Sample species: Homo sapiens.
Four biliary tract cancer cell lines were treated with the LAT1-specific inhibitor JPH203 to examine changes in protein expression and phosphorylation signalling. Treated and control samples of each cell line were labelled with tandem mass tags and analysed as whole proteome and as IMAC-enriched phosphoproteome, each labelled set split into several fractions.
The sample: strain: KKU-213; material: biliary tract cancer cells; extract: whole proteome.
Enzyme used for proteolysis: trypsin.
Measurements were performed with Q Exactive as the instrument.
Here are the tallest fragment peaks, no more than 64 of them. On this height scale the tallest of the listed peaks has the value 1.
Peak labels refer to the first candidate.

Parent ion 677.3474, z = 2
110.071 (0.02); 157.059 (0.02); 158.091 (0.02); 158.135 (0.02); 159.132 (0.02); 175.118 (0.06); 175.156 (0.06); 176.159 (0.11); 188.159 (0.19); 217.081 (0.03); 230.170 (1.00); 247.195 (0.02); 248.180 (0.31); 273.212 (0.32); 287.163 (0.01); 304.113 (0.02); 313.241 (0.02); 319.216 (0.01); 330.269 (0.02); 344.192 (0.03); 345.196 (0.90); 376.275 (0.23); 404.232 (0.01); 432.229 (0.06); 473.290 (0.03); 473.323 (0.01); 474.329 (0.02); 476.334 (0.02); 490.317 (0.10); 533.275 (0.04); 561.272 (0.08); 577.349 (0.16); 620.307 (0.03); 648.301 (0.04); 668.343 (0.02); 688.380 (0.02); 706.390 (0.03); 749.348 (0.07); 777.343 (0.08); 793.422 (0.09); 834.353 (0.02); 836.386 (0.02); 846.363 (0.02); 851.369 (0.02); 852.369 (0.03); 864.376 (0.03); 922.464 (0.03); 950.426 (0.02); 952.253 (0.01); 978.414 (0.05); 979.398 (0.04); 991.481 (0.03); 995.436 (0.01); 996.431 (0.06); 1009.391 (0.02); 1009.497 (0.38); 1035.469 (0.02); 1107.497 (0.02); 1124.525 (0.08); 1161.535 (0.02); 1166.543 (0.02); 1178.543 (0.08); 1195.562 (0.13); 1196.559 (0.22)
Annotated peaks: 376.275 is y1 | 490.317 is y2 | 577.349 is y3 | 706.390 is y4 | 793.422 is y5 | 922.464 is y6 | 1009.497 is y7 | 345.196 is b1 | 432.229 is b2 | 561.272 is b3 | 648.301 is b4 | 777.343 is b5 | 864.376 is b6 | 978.414 is b7 | 473.290 is y2-NH3 | 688.380 is y4-H2O | 991.481 is y7-H2O | 846.363 is b6-H2O | 404.232 is a2 | 533.275 is a3 | 620.307 is a4 | 749.348 is a5 | 836.386 is a6 | 950.426 is a7 | 668.343 is prec-H2O++ | 217.081 is int(SE) | 304.113 is int(SES) | 230.170 is intact tag
Assignment: [+229.1629]-N[+0.9840]SESESNK[+229.1629], 99%
Modified residues: a TMT 6/10/11-plex tag on the N-terminus, deamidation on N1 and a TMT 6/10/11-plex tag on K8
Formula: C49[13C]8H94N12[15N]2O23
Share of listed intensity explained: 63%
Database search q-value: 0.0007
Taxon: Homo sapiens